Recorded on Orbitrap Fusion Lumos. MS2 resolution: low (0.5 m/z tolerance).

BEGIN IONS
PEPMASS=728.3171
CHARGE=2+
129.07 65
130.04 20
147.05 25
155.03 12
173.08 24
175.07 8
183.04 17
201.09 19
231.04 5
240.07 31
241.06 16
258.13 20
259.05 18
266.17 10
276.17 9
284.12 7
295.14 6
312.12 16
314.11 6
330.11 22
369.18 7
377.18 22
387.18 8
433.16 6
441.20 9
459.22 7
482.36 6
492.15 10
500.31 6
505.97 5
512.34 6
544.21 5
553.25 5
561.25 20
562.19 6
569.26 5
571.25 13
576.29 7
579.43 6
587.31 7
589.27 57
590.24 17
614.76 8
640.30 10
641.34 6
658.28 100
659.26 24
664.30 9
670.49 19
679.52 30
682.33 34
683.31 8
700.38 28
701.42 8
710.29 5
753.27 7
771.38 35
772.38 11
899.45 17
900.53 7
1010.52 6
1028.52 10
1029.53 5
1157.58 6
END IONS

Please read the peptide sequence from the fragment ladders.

The precursor at m/z 728.3171, charge 2+, has a neutral mass of 1454.620 Da.

y ladder from the C-terminus, baseline water + proton = 19.018:
y1 147.05: +128.03 = K/Q
y2 276.17: +129.12 = E
y3 377.18: +101.01 = T
y4 492.15: +114.97 = D
y(n) 659.26: +167.11 = a gap that this step does not resolve
Between the last y ion and the whole peptide (MH+): 796.37 = a gap that this step does not resolve

b series, read from the N-terminus, starting from a proton (1.007):
b2 201.09: +200.08 = perhaps A + E, or C + P, or L/I + S, or T + V (order unknown)
b3 330.11: +129.02 = E
b4 459.22: +129.11 = E
b5 587.31: +128.09 = K/Q
b6 700.38: +113.07 = L/I

Between the cleavages of b 700.38 and y 659.26, by the precursor mass: 96.99 = P

From these steps alone: {200.08}EE(K/Q)LP{167.11}DTE(K/Q). Each L may be isoleucine.

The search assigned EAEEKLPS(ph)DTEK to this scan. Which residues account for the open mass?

200.08: EA, 200.080 by calculation
167.11: S(ph), 166.998 by calculation
The whole peptide comes to 1454.618 Da, against 1454.620 measured.

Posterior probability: 98%
Annotation: 658.28 y6-H3PO4, 129.07 y1-H2O, 771.38 y7-H3PO4, 682.33 b6-H2O, 679.52 parent-H3PO4 2+, 700.38 b6, 147.05 y1, 659.26 y5, 173.08 a2, 377.18 y3, 330.11 b3, 258.13 y2-H2O, 561.25 y5-H3PO4, 201.09 b2, 183.04 b2-H2O, 899.45 y8-H3PO4, 312.12 b3-H2O, 772.38 y7-H3PO4 iso1, 492.15 y4, 1028.52 y9-H3PO4, 441.20 b4-H2O, 276.17 y2, 614.76 y11-H3PO4 2+, 701.42 b6 iso1, 459.22 b4, 587.31 b5, 900.53 y8-H3PO4 iso1, 579.43 y10-H3PO4 2+, 562.19 y5-H3PO4 iso1, 1157.58 y10-H3PO4, 569.26 b5-H2O, 1029.53 y9-H3PO4 iso1